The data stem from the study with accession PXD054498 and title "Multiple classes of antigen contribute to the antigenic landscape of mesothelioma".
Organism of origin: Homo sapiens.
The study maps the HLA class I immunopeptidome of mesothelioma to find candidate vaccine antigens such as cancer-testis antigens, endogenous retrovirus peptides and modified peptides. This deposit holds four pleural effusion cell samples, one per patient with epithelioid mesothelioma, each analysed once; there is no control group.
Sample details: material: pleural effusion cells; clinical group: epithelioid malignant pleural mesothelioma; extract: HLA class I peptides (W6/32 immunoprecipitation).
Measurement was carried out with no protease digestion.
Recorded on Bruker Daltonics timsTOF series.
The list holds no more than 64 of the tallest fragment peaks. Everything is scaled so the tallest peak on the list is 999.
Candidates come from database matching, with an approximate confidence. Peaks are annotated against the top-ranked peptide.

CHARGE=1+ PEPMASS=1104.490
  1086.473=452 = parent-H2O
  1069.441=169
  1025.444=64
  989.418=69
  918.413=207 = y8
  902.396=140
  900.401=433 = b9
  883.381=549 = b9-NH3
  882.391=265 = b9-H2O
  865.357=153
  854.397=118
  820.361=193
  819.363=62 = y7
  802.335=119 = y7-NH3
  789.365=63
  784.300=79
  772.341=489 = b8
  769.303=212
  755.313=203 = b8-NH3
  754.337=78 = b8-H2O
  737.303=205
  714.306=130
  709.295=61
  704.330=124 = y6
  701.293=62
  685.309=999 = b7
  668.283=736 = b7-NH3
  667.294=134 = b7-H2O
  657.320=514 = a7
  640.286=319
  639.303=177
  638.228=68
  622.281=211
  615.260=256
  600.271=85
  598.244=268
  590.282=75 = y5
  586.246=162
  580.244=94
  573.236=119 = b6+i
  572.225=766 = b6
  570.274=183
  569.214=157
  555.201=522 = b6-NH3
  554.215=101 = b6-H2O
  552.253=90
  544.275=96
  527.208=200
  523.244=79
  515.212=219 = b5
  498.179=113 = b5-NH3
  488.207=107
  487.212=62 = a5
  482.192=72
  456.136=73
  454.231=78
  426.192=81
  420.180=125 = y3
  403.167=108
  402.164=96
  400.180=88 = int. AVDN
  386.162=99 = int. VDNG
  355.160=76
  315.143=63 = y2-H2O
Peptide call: DAVDNGISQW, confident
Molecular formula: C47H69N13O18 | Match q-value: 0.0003 | Taxon: Homo sapiens | Measured neutral mass: 1103.483 Da | Residues the ladder does not order: D1-A2